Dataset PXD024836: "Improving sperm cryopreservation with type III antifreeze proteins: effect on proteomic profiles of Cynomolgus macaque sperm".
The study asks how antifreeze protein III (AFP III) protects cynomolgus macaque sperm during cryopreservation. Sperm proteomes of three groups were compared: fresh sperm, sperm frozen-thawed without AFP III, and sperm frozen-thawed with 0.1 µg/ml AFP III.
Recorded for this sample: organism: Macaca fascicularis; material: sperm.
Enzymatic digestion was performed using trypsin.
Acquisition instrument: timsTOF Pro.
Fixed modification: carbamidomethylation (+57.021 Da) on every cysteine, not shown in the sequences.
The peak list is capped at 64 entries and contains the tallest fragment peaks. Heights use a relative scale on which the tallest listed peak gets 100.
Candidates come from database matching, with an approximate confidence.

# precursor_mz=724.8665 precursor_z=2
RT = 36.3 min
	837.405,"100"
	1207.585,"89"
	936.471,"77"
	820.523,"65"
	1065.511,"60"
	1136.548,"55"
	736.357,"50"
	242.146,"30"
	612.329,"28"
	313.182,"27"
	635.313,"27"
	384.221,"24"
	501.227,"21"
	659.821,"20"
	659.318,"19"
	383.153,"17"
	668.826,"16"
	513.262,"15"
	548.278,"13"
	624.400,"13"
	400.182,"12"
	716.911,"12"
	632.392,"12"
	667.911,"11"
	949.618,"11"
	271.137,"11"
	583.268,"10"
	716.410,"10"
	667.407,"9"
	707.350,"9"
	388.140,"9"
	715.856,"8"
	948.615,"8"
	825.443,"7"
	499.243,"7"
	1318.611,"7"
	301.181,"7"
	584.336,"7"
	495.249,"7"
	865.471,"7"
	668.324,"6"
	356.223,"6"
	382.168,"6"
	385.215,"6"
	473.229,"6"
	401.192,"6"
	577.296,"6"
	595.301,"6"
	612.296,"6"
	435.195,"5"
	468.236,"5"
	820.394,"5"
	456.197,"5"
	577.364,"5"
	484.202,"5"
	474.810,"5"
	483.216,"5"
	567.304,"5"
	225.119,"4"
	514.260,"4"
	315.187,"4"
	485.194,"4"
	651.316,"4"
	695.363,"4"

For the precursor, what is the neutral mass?
Evaluating 2 × (m/z − 1.00728) gives 1447.718 Da.

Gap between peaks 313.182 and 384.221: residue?
The spacing comes out at 71.039. That corresponds to alanine (A), residue mass 71.037.

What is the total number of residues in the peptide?
Residue count: 13.

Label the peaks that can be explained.
837.405: y(7), 1207.585: y(11), 936.471: y(8), 1065.511: y(9), 1136.548: y(10), 736.357: y(6), 242.146: b(2), 612.329: b(6), 313.182: b(3), 635.313: y(5), 384.221: b(4), 659.821: y(12)-17^2, 659.318: y(12)-18^2, 513.262: b(5), 548.278: y(4), 271.137: int. QAA, 715.856: p-18^2, 1318.611: y(12)-17, 584.336: a(6), 495.249: b(5)-18, 668.324: y(12)^2, 356.223: a(4), 595.301: b(6)-17, 435.195: y(3), 225.119: b(2)-17, 695.363: b(7)-18

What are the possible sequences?
IQAAEVTTSLMQ[Deamidated]R, 95%

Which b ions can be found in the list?
b2, b3, b4, b5 and b6.

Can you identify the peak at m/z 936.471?
You are looking at y(8) at m/z 936.471, which corresponds to the last 8 residues (VTTSLMQR), charge 1+.